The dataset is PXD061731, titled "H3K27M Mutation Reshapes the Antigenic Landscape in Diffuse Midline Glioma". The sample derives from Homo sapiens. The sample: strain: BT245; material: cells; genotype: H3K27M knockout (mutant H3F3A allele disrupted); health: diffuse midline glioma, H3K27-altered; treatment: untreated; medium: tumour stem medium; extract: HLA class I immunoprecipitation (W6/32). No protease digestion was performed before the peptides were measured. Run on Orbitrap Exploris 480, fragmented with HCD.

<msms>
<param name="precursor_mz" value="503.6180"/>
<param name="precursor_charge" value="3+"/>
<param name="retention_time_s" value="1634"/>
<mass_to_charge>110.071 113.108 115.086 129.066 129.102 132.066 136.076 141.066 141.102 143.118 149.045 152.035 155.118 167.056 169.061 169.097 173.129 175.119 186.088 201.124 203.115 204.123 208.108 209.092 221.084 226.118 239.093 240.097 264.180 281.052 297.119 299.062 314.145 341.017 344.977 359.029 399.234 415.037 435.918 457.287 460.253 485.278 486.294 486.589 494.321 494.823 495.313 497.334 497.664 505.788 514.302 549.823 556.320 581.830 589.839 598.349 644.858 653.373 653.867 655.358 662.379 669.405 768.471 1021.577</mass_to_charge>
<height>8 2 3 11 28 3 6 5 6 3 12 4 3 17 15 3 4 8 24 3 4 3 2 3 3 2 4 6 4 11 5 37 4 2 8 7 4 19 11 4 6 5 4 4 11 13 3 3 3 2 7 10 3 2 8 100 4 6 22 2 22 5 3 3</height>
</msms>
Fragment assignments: 175.119 = y_1+, 457.287 = y_7++, 514.302 = y_8++, 549.823 = y_9++, 598.349 = y_10++, 399.234 = y_10+++, 662.379 = y_11++, 186.088 = b_2+, 314.145 = b_3+, 556.320 = y_4-NH3+, 669.405 = y_5-NH3+, 768.471 = y_6-NH3+, 505.788 = y_8-NH3++, 589.839 = y_10-NH3++, 653.373 = y_11-H2O++, 653.867 = y_11-NH3++, 169.061 = b_2-NH3+, 297.119 = b_3-NH3+, 141.102 = int PA-CO, 169.097 = int PA, 226.118 = int QP
Match: GQQPANQVIIRER, 0.99
Matched intensity: 47% | Backbone bonds with an ion: 6 of 12 | Organism: Homo sapiens | Observed mass: 1507.832 Da | Order not fixed by the main ion series: G1-Q2, Q7-E12